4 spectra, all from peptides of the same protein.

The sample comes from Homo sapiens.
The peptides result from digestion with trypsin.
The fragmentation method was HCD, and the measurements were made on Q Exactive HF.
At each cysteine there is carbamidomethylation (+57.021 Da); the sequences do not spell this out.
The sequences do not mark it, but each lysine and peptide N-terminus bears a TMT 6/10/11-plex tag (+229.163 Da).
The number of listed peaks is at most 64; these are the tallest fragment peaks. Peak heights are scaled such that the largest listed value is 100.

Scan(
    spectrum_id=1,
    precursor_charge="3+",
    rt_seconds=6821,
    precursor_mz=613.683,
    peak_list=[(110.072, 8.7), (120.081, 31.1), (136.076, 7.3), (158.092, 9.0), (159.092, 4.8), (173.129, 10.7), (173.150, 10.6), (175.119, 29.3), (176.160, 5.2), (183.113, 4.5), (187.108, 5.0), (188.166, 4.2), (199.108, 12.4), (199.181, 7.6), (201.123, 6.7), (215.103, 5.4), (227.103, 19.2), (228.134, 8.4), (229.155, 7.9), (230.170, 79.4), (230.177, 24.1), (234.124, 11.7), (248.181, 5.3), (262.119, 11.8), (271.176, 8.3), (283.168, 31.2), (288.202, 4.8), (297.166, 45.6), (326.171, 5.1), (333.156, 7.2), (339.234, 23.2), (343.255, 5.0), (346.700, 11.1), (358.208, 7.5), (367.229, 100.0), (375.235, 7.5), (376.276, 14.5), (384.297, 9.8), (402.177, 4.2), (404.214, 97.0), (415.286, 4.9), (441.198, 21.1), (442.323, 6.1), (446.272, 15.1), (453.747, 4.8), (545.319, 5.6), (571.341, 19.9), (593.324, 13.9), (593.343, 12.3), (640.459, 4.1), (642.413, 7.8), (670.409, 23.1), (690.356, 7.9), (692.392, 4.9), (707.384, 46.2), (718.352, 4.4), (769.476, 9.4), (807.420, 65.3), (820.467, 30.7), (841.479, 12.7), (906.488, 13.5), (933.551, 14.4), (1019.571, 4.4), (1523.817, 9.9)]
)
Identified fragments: 175.119 (y1), 288.202 (y2), 375.235 (y3), 446.272 (y4), 593.343 (y5), 707.384 (y6), 820.467 (y7), 933.551 (y8), 367.229 (b1), 593.324 (b3), 297.166 (b3 2+), 692.392 (b4), 346.700 (b4 2+), 807.420 (b5), 404.214 (b5 2+), 906.488 (b6), 453.747 (b6 2+), 1019.571 (b7), 158.092 (y1-NH3), 271.176 (y2-NH3), 358.208 (y3-NH3), 690.356 (y6-NH3), 339.234 (a1), 173.129 (int. SL-CO), 183.113 (int. SL-H2O), 187.108 (int. VD-CO), 199.108 (int. PE-CO), 201.123 (int. SL), 215.103 (int. VD), 227.103 (int. PE), 228.134 (int. IN), 234.124 (int. NF-CO), 262.119 (int. NF), 326.171 (int. PEV), 333.156 (int. NFA), 441.198 (int. PEVD), 110.072 (immonium H), 120.081 (immonium F), 230.170 (tag ion)
Ranked matches: {"HPEVDVLINFASLR": "99%"}

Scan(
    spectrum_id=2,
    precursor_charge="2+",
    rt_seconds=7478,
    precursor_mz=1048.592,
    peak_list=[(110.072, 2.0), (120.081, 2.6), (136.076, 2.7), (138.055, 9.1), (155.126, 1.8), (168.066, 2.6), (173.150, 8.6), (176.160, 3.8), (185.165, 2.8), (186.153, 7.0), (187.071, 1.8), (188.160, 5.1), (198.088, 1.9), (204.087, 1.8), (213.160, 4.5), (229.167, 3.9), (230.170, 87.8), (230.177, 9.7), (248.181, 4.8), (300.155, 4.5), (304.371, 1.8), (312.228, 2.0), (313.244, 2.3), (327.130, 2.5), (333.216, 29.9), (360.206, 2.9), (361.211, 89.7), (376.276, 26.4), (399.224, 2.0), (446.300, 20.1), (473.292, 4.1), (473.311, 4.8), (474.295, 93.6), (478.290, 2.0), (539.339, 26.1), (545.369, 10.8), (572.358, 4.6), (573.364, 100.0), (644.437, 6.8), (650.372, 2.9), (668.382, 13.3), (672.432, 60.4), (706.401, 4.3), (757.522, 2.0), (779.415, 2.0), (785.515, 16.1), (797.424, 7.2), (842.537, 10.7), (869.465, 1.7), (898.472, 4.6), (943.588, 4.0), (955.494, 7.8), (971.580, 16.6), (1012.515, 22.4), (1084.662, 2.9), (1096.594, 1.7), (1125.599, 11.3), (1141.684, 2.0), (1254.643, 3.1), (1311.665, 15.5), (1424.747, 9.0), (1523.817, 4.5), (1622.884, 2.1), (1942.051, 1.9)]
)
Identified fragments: 376.276 (y1), 539.339 (y2), 668.382 (y3), 797.424 (y4), 898.472 (y5), 955.494 (y6), 1012.515 (y7), 1125.599 (y8), 1254.643 (y9), 1311.665 (y10), 1424.747 (y11), 1523.817 (y12), 1622.884 (y13), 361.211 (b1), 474.295 (b2), 573.364 (b3), 672.432 (b4), 785.515 (b5), 842.537 (b6), 971.580 (b7), 1084.662 (b8), 1141.684 (b9), 650.372 (y3-H2O), 779.415 (y4-H2O), 333.216 (a1), 446.300 (a2), 545.369 (a3), 644.437 (a4), 757.522 (a5), 943.588 (a7), 185.165 (int. IV-CO), 187.071 (int. GE), 213.160 (int. IV), 300.155 (int. LGE), 312.228 (int. IVV), 399.224 (int. VLGE), 136.076 (immonium Y), 230.170 (tag ion)
Ranked matches: {"MIVVLGEIGGTEEYK": "99%"}

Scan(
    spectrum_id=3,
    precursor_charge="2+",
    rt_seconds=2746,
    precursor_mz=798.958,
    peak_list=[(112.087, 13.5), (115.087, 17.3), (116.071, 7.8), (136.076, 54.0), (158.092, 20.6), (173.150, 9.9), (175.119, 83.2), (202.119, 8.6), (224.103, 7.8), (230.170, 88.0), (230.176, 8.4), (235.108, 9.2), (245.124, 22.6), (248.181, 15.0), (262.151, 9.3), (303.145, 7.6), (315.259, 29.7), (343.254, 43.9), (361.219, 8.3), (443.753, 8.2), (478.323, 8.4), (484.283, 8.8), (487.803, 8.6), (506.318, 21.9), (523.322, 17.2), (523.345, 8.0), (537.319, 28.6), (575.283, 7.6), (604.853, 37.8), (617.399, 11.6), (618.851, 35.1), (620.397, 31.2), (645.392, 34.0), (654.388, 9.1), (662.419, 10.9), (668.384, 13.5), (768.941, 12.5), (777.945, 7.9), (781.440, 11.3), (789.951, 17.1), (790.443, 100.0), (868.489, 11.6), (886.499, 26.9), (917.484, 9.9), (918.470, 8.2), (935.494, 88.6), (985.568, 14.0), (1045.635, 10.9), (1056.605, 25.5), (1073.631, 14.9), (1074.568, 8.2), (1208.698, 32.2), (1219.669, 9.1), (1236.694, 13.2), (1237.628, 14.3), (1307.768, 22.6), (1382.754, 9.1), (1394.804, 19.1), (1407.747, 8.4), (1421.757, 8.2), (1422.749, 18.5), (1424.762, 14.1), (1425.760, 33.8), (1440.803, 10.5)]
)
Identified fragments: 175.119 (y1), 262.151 (y2), 361.219 (y3), 935.494 (y9), 343.254 (b1), 506.318 (b2), 662.419 (b3), 1073.631 (b8), 537.319 (b8 2+), 1236.694 (b9), 618.851 (b9 2+), 668.384 (b10 2+), 158.092 (y1-NH3), 245.124 (y2-NH3), 917.484 (y9-H2O), 918.470 (y9-NH3), 1074.568 (y10-NH3), 1237.628 (y11-NH3), 645.392 (b3-NH3), 886.499 (b6-NH3), 443.753 (b6-NH3 2+), 985.568 (b7-NH3), 1056.605 (b8-NH3), 1219.669 (b9-NH3), 315.259 (a1), 478.323 (a2), 1045.635 (a8), 1208.698 (a9), 789.951 (prec-H2O 2+), 790.443 (prec-NH3 2+), 235.108 (int. AY), 575.283 (int. PGSVAY), 112.087 (immonium R-NH3), 136.076 (immonium Y), 230.170 (tag ion)
Ranked matches: {"LYRPGSVAYVSR": "99%"}

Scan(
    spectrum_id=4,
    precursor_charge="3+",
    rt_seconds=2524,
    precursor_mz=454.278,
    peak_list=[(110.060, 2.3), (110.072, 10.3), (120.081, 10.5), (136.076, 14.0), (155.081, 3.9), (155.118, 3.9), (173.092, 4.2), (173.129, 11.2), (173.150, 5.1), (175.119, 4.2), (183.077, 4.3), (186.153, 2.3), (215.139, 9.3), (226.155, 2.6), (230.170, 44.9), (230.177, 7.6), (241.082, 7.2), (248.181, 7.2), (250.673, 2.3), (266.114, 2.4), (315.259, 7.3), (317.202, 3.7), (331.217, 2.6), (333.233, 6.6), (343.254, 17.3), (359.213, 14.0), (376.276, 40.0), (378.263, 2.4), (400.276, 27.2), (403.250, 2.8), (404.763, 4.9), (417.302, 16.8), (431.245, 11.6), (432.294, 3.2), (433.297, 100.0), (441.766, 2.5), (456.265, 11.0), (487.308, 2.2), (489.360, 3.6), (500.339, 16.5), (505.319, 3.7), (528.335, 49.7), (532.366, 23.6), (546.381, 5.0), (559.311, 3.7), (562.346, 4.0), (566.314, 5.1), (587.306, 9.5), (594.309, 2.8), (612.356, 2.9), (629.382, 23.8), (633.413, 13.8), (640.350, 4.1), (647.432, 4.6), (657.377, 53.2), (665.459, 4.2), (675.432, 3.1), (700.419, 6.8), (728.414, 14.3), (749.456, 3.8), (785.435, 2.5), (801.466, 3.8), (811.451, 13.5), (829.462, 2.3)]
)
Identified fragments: 376.276 (y1), 433.297 (y2), 532.366 (y3), 633.413 (y4), 343.254 (b1), 400.276 (b2), 528.335 (b3), 657.377 (b4), 728.414 (b5), 829.462 (b6), 640.350 (b4-NH3), 811.451 (b6-H2O), 315.259 (a1), 500.339 (a3), 629.382 (a4), 700.419 (a5), 801.466 (a6), 155.081 (int. AT-H2O), 173.092 (int. AT), 230.170 (tag ion)
Ranked matches: {"LGQEATVGK": "99%"}

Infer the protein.
ATP-citrate synthase (ACLY, P53396).

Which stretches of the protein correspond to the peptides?
LGQEATVGK (89-97), HPEVDVLINFASLR (563-576), LYRPGSVAYVSR (651-662), MIVVLGEIGGTEEYK (712-726).

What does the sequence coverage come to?
Coverage: 50 of 1101 residues, 5%.